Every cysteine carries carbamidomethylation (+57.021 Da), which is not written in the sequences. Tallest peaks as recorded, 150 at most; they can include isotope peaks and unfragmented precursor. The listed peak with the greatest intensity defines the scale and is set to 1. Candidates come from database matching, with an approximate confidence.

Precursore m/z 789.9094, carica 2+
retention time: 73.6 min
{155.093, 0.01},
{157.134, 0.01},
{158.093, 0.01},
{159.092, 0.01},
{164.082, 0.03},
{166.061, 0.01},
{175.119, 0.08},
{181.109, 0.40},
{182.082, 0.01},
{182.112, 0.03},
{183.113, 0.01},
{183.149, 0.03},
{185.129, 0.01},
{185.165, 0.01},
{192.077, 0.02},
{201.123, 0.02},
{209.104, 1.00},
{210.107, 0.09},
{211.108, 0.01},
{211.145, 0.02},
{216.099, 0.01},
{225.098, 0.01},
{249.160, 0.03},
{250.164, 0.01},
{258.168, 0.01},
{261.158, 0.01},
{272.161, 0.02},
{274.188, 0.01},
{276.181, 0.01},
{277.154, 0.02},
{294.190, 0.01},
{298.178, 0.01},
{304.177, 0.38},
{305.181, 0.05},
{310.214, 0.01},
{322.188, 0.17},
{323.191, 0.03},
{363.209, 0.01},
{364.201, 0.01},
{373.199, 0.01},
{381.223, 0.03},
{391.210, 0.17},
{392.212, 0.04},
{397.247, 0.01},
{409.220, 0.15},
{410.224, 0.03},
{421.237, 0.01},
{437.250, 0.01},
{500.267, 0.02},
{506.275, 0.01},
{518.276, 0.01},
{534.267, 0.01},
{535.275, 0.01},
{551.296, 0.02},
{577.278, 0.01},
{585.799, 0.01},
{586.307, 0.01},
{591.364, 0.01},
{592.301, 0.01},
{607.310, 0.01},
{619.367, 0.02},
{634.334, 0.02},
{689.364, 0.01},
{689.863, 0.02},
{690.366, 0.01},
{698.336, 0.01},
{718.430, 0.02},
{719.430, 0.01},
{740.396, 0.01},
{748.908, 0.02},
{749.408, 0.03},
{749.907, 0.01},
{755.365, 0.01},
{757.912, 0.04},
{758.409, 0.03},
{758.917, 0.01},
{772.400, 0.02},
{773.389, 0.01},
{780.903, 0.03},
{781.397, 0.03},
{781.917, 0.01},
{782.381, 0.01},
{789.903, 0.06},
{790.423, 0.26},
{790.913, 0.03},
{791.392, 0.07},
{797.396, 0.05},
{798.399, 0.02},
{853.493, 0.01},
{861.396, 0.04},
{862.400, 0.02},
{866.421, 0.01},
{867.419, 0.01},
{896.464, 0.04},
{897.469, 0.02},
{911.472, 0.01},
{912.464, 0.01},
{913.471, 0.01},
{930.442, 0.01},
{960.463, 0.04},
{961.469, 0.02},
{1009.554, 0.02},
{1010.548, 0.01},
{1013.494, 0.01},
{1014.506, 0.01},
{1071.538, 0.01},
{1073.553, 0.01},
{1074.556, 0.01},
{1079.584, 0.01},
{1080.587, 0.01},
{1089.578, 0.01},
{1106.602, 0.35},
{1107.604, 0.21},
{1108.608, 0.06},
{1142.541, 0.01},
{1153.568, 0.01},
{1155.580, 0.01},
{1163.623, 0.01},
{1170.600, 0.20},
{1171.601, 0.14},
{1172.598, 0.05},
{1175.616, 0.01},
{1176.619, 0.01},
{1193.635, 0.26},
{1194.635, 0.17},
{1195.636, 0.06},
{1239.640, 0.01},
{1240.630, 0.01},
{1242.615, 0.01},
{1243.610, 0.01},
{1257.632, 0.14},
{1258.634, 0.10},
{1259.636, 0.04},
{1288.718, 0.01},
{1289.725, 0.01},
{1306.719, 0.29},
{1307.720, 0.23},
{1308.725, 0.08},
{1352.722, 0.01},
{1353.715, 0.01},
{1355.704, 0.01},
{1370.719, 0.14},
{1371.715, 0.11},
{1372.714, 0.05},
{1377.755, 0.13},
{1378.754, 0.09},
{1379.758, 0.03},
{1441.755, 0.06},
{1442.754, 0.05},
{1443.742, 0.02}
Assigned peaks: 175.119 y1, 274.188 y2, 437.250 y3, 551.296 y4, 698.336 y5, 861.396 y6, 960.463 y7, 1073.553 y8, 1170.600 y9, 585.799 y9++, 1257.632 y10, 1370.719 y11, 1441.755 y12, 209.104 b2, 322.188 b3, 409.220 b4, 506.275 b5, 718.430 b7, 158.093 y1-NH3, 534.267 y4-NH3, 634.334 y5-CH4SO, 797.396 y6-CH4SO, 896.464 y7-CH4SO, 1009.554 y8-CH4SO, 1106.602 y9-CH4SO, 1153.568 y9-NH3, 1193.635 y10-CH4SO, 1306.719 y11-CH4SO, 1377.755 y12-CH4SO, 304.177 b3-H2O, 391.210 b4-H2O, 181.109 a2, 294.190 a3, 381.223 a4, 757.912 precursor-CH4SO++, 780.903 precursor-H2O++, 157.134 int. AL-CO, 183.113 int. LS-H2O, 183.149 int. PI-CO, 185.129 int. AL, 201.123 int. LS, 211.145 int. PI, 272.161 int. ALS, 298.178 int. LSP, 310.214 int. PIV, 397.247 int. SPIV, 182.112 a2 isotope, 210.107 b2 isotope, 305.181 b3-H2O isotope, 323.191 b3 isotope, 392.212 b4-H2O isotope, 410.224 b4 isotope, 719.430 b7 isotope, 758.409 precursor-CH4SO++ isotope, 758.917 precursor-CH4SO++ 2nd isotope, 798.399 y6-CH4SO isotope, 862.400 y6 isotope, 897.469 y7-CH4SO isotope, 961.469 y7 isotope, 1074.556 y8 isotope, 1107.604 y9-CH4SO isotope, 1108.608 y9-CH4SO 2nd isotope, 1171.601 y9 isotope, 1172.598 y9 2nd isotope, 1194.635 y10-CH4SO isotope, 1195.636 y10-CH4SO 2nd isotope, 1258.634 y10 isotope, 1259.636 y10 2nd isotope, 1307.720 y11-CH4SO isotope, 1308.725 y11-CH4SO 2nd isotope, 1371.715 y11 isotope, 1372.714 y11 2nd isotope, 1378.754 y12-CH4SO isotope, 1379.758 y12-CH4SO 2nd isotope, 1442.754 y12 isotope
Best hit: HALSPIVYM(ox)NYVR
Assignment confidence: 99%
Could also be: none found
Formula: C72H111N19O19S; Theoretical neutral mass: 1577.8024 Da; Precursor error: +1.1 ppm; Share of listed intensity explained: 84%; Source protein: Egg-specific protein (693022, Q17219)

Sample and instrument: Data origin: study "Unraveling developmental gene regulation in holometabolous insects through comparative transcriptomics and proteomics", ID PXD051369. Organism of origin: Bombyx mori. Conditions of this sample: material: whole animal; time: egg, freshly laid (white); stage: egg. Peptides were produced with trypsin as the protease. Peptides were fragmented with HCD and the spectra were recorded on Orbitrap Exploris 480.